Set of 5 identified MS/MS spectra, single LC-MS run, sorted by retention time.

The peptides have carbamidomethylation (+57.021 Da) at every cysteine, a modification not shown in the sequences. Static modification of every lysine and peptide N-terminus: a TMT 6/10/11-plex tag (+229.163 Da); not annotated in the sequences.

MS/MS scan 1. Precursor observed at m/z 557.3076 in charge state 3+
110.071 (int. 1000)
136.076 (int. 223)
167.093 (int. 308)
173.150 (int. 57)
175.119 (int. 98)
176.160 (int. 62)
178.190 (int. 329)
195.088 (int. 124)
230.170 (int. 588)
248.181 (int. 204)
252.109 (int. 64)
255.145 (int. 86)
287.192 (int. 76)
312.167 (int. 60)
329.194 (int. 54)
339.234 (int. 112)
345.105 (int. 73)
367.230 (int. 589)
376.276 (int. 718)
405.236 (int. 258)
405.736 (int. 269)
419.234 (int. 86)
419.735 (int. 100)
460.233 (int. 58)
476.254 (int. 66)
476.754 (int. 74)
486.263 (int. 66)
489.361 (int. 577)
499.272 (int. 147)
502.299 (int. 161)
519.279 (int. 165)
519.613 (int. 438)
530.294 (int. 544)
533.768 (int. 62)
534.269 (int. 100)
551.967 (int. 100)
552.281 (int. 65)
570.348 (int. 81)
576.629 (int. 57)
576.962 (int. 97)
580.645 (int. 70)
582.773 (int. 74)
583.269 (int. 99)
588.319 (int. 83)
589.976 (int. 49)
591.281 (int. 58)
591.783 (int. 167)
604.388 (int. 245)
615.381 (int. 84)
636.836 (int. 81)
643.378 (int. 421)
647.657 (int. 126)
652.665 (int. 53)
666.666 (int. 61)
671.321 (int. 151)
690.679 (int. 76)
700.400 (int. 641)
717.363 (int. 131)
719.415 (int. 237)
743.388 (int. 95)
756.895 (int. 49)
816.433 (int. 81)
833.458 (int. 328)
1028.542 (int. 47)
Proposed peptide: HYLGHNDDIK [confident, 99%]
Fragment assignments:
110.071 (int. 1000) Imm-H
136.076 (int. 223) Imm-Y
167.093 (int. 308) internal GH-CO
173.150 (int. 57) ?
175.119 (int. 98) ?
176.160 (int. 62) ?
178.190 (int. 329) ?
195.088 (int. 124) internal GH
230.170 (int. 588) intact tag
248.181 (int. 204) ?
252.109 (int. 64) internal HN
255.145 (int. 86) ?
287.192 (int. 76) ?
312.167 (int. 60) ?
329.194 (int. 54) ?
339.234 (int. 112) a1
345.105 (int. 73) internal NDD
367.230 (int. 589) b1
376.276 (int. 718) y1
405.236 (int. 258) ?
405.736 (int. 269) ?
419.234 (int. 86) b5(2+)
419.735 (int. 100) ?
460.233 (int. 58) ?
476.254 (int. 66) b6(2+)
476.754 (int. 74) y6-H2O(2+)
486.263 (int. 66) ?
489.361 (int. 577) y2
499.272 (int. 147) ?
502.299 (int. 161) a2
519.279 (int. 165) ?
519.613 (int. 438) ?
530.294 (int. 544) b2
533.768 (int. 62) b7(2+)
534.269 (int. 100) ?
551.967 (int. 100) ?
552.281 (int. 65) ?
570.348 (int. 81) ?
576.629 (int. 57) ?
576.962 (int. 97) ?
580.645 (int. 70) ?
582.773 (int. 74) b8-NH3(2+)
583.269 (int. 99) b8-NH3(2+)+i
588.319 (int. 83) ?
589.976 (int. 49) ?
591.281 (int. 58) b8(2+)
591.783 (int. 167) ?
604.388 (int. 245) y3
615.381 (int. 84) a3
636.836 (int. 81) ?
643.378 (int. 421) b3
647.657 (int. 126) ?
652.665 (int. 53) ?
666.666 (int. 61) ?
671.321 (int. 151) ?
690.679 (int. 76) ?
700.400 (int. 641) b4
717.363 (int. 131) ?
719.415 (int. 237) y4
743.388 (int. 95) ?
756.895 (int. 49) ?
816.433 (int. 81) y5-NH3
833.458 (int. 328) y5
1028.542 (int. 47) ?

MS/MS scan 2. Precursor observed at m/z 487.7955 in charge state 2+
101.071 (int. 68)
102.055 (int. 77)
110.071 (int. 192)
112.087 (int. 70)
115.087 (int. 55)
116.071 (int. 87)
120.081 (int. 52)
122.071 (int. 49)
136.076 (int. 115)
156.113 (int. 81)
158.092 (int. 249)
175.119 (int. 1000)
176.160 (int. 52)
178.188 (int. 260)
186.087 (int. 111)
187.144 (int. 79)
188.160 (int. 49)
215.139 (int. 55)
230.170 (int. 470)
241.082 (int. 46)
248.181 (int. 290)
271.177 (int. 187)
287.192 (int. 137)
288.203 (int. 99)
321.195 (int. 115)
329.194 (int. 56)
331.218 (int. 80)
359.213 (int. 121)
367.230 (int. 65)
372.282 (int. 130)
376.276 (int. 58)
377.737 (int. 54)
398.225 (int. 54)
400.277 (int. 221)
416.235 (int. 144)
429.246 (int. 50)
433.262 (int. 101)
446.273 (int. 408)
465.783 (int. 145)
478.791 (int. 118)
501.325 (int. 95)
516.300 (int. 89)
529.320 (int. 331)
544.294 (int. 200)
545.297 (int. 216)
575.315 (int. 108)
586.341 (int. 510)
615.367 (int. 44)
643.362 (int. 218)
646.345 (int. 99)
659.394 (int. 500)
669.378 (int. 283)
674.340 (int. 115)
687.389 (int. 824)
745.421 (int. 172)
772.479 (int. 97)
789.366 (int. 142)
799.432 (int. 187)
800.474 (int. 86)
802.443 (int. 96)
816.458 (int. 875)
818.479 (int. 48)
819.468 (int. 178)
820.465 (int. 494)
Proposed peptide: GLEGTIR [fairly confident, 90%]; GLEGTLR [doubtful, 5%]
Mass alone cannot separate the I and L versions.
Fragment assignments, assuming the first:
101.071 (int. 68) ?
102.055 (int. 77) Imm-E
110.071 (int. 192) ?
112.087 (int. 70) Imm-R-NH3
115.087 (int. 55) ?
116.071 (int. 87) ?
120.081 (int. 52) ?
122.071 (int. 49) ?
136.076 (int. 115) ?
156.113 (int. 81) ?
158.092 (int. 249) y1-NH3
175.119 (int. 1000) y1
176.160 (int. 52) ?
178.188 (int. 260) ?
186.087 (int. 111) ?
187.144 (int. 79) internal TI-CO
188.160 (int. 49) ?
215.139 (int. 55) internal TI
230.170 (int. 470) intact tag
241.082 (int. 46) ?
248.181 (int. 290) ?
271.177 (int. 187) y2-NH3
287.192 (int. 137) b1
288.203 (int. 99) y2
321.195 (int. 115) ?
329.194 (int. 56) ?
331.218 (int. 80) ?
359.213 (int. 121) ?
367.230 (int. 65) ?
372.282 (int. 130) a2
376.276 (int. 58) ?
377.737 (int. 54) ?
398.225 (int. 54) ?
400.277 (int. 221) b2
416.235 (int. 144) ?
429.246 (int. 50) y4-NH3
433.262 (int. 101) ?
446.273 (int. 408) y4
465.783 (int. 145) ?
478.791 (int. 118) p-H2O(2+)
501.325 (int. 95) a3
516.300 (int. 89) ?
529.320 (int. 331) b3
544.294 (int. 200) ?
545.297 (int. 216) ?
575.315 (int. 108) y5
586.341 (int. 510) b4
615.367 (int. 44) ?
643.362 (int. 218) ?
646.345 (int. 99) ?
659.394 (int. 500) a5
669.378 (int. 283) b5-H2O
674.340 (int. 115) ?
687.389 (int. 824) b5
745.421 (int. 172) ?
772.479 (int. 97) a6
789.366 (int. 142) ?
799.432 (int. 187) ?
800.474 (int. 86) b6
802.443 (int. 96) ?
816.458 (int. 875) ?
818.479 (int. 48) ?
819.468 (int. 178) ?
820.465 (int. 494) ?

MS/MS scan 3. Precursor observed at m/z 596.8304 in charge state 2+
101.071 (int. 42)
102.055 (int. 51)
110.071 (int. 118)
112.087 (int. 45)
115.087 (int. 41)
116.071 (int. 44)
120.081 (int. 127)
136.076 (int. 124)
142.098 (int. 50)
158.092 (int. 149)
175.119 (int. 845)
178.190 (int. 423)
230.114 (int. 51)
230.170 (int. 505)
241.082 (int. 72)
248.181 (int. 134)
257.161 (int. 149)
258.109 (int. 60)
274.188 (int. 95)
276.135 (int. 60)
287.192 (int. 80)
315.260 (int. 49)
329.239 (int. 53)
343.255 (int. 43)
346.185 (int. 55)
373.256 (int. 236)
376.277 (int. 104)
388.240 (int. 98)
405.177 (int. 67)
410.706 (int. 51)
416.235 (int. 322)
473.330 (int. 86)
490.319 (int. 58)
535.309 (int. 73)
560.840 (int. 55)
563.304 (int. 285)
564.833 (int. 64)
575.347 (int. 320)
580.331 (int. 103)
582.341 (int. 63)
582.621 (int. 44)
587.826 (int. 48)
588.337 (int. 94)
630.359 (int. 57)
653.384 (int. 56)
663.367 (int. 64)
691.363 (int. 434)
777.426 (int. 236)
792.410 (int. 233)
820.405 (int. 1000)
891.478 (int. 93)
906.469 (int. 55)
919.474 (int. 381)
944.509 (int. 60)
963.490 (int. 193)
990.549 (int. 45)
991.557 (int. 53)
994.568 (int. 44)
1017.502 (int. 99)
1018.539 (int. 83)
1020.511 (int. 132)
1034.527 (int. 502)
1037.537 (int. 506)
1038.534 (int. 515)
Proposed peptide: GEFQEVVR [confident, 99%]
Fragment assignments:
101.071 (int. 42) Imm-Q
102.055 (int. 51) Imm-E
110.071 (int. 118) ?
112.087 (int. 45) Imm-R-NH3
115.087 (int. 41) ?
116.071 (int. 44) ?
120.081 (int. 127) Imm-F
136.076 (int. 124) ?
142.098 (int. 50) ?
158.092 (int. 149) y1-NH3
175.119 (int. 845) y1
178.190 (int. 423) ?
230.114 (int. 51) internal QE-CO
230.170 (int. 505) intact tag
241.082 (int. 72) ?
248.181 (int. 134) ?
257.161 (int. 149) y2-NH3
258.109 (int. 60) internal QE
274.188 (int. 95) y2
276.135 (int. 60) internal FQ
287.192 (int. 80) b1
315.260 (int. 49) ?
329.239 (int. 53) ?
343.255 (int. 43) ?
346.185 (int. 55) ?
373.256 (int. 236) y3
376.277 (int. 104) ?
388.240 (int. 98) a2
405.177 (int. 67) internal EFQ
410.706 (int. 51) ?
416.235 (int. 322) b2
473.330 (int. 86) ?
490.319 (int. 58) ?
535.309 (int. 73) a3
560.840 (int. 55) ?
563.304 (int. 285) b3
564.833 (int. 64) ?
575.347 (int. 320) ?
580.331 (int. 103) ?
582.341 (int. 63) ?
582.621 (int. 44) ?
587.826 (int. 48) p-H2O(2+)
588.337 (int. 94) ?
630.359 (int. 57) y5
653.384 (int. 56) ?
663.367 (int. 64) a4
691.363 (int. 434) b4
777.426 (int. 236) y6
792.410 (int. 233) a5
820.405 (int. 1000) b5
891.478 (int. 93) a6
906.469 (int. 55) y7
919.474 (int. 381) b6
944.509 (int. 60) ?
963.490 (int. 193) ?
990.549 (int. 45) a7
991.557 (int. 53) a7+i
994.568 (int. 44) ?
1017.502 (int. 99) ?
1018.539 (int. 83) b7
1020.511 (int. 132) ?
1034.527 (int. 502) ?
1037.537 (int. 506) ?
1038.534 (int. 515) ?

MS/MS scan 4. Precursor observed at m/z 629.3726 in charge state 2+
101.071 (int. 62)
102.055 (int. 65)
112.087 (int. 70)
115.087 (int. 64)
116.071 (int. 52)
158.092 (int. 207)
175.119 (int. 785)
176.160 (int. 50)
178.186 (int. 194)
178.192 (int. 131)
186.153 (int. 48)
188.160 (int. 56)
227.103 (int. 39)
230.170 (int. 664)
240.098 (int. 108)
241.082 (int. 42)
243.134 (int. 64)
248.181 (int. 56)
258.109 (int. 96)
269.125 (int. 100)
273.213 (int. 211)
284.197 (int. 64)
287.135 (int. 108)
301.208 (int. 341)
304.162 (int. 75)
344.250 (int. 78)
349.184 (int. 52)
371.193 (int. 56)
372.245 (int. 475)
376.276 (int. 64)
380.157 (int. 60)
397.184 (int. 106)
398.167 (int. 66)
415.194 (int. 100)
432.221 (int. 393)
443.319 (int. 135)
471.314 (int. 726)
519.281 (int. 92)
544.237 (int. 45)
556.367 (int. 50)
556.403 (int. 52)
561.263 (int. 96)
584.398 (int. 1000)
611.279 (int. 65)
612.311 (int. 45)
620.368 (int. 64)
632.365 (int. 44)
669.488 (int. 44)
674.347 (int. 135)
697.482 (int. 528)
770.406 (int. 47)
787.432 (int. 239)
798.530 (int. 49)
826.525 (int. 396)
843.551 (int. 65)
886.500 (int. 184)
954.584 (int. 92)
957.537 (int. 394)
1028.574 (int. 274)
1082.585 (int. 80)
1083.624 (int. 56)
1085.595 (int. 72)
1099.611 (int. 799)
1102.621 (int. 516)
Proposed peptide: AAVLLEQER [confident, 99%]
Fragment assignments:
101.071 (int. 62) Imm-Q
102.055 (int. 65) Imm-E
112.087 (int. 70) Imm-R-NH3
115.087 (int. 64) ?
116.071 (int. 52) ?
158.092 (int. 207) y1-NH3
175.119 (int. 785) y1
176.160 (int. 50) ?
178.186 (int. 194) ?
178.192 (int. 131) ?
186.153 (int. 48) ?
188.160 (int. 56) ?
227.103 (int. 39) ?
230.170 (int. 664) intact tag
240.098 (int. 108) internal EQ-H2O
241.082 (int. 42) ?
243.134 (int. 64) internal LE
248.181 (int. 56) ?
258.109 (int. 96) internal EQ
269.125 (int. 100) ?
273.213 (int. 211) a1
284.197 (int. 64) internal AVL
287.135 (int. 108) y2-NH3
301.208 (int. 341) b1
304.162 (int. 75) y2
344.250 (int. 78) a2
349.184 (int. 52) ?
371.193 (int. 56) internal LEQ
372.245 (int. 475) b2
376.276 (int. 64) ?
380.157 (int. 60) ?
397.184 (int. 106) ?
398.167 (int. 66) ?
415.194 (int. 100) y3-NH3
432.221 (int. 393) y3
443.319 (int. 135) a3
471.314 (int. 726) b3
519.281 (int. 92) ?
544.237 (int. 45) y4-NH3
556.367 (int. 50) ?
556.403 (int. 52) a4
561.263 (int. 96) y4
584.398 (int. 1000) b4
611.279 (int. 65) ?
612.311 (int. 45) ?
620.368 (int. 64) p-H2O(2+)
632.365 (int. 44) ?
669.488 (int. 44) a5
674.347 (int. 135) y5
697.482 (int. 528) b5
770.406 (int. 47) y6-NH3
787.432 (int. 239) y6
798.530 (int. 49) a6
826.525 (int. 396) b6
843.551 (int. 65) ?
886.500 (int. 184) y7
954.584 (int. 92) b7
957.537 (int. 394) y8
1028.574 (int. 274) ?
1082.585 (int. 80) ?
1083.624 (int. 56) b8
1085.595 (int. 72) ?
1099.611 (int. 799) ?
1102.621 (int. 516) ?

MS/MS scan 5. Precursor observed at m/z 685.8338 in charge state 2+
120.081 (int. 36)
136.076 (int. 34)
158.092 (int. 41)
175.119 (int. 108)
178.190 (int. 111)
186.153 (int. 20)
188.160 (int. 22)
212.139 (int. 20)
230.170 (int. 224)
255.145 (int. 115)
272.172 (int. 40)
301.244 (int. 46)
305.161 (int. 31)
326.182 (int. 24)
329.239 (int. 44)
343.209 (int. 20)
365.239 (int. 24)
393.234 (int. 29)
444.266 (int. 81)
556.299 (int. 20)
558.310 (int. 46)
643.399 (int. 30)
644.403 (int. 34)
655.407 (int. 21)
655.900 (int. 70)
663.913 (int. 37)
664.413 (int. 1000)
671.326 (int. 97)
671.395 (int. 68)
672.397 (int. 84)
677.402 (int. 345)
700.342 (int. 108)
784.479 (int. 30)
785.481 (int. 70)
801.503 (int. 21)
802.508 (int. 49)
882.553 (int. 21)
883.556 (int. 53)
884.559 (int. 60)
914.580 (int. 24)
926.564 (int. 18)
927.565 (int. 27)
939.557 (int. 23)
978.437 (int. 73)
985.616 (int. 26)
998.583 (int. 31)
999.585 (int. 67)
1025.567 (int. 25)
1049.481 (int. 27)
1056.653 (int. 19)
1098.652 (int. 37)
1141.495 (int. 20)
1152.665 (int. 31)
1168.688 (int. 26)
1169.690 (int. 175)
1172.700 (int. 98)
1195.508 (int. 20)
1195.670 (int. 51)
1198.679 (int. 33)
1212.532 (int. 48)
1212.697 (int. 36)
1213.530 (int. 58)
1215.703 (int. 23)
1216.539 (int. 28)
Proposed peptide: YYDYSGAFR [fairly confident, 90%]
Fragment assignments:
120.081 (int. 36) Imm-F
136.076 (int. 34) Imm-Y
158.092 (int. 41) y1-NH3
175.119 (int. 108) y1
178.190 (int. 111) ?
186.153 (int. 20) ?
188.160 (int. 22) ?
212.139 (int. 20) ?
230.170 (int. 224) intact tag
255.145 (int. 115) ?
272.172 (int. 40) ?
301.244 (int. 46) ?
305.161 (int. 31) y2-NH3
326.182 (int. 24) ?
329.239 (int. 44) ?
343.209 (int. 20) ?
365.239 (int. 24) a1
393.234 (int. 29) b1
444.266 (int. 81) ?
556.299 (int. 20) b2
558.310 (int. 46) ?
643.399 (int. 30) ?
644.403 (int. 34) ?
655.407 (int. 21) ?
655.900 (int. 70) ?
663.913 (int. 37) ?
664.413 (int. 1000) ?
671.326 (int. 97) b3
671.395 (int. 68) ?
672.397 (int. 84) ?
677.402 (int. 345) ?
700.342 (int. 108) y6
784.479 (int. 30) ?
785.481 (int. 70) ?
801.503 (int. 21) ?
802.508 (int. 49) ?
882.553 (int. 21) ?
883.556 (int. 53) ?
884.559 (int. 60) ?
914.580 (int. 24) ?
926.564 (int. 18) ?
927.565 (int. 27) ?
939.557 (int. 23) ?
978.437 (int. 73) b6
985.616 (int. 26) ?
998.583 (int. 31) ?
999.585 (int. 67) ?
1025.567 (int. 25) ?
1049.481 (int. 27) b7
1056.653 (int. 19) ?
1098.652 (int. 37) ?
1141.495 (int. 20) ?
1152.665 (int. 31) ?
1168.688 (int. 26) ?
1169.690 (int. 175) ?
1172.700 (int. 98) ?
1195.508 (int. 20) ?
1195.670 (int. 51) ?
1198.679 (int. 33) ?
1212.532 (int. 48) ?
1212.697 (int. 36) ?
1213.530 (int. 58) ?
1215.703 (int. 23) ?
1216.539 (int. 28) ?

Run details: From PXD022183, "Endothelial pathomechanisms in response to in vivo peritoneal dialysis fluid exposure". The sample under study is from Homo sapiens. The proteins had been digested by trypsin. Instrument: Q Exactive (fragmentation by HCD).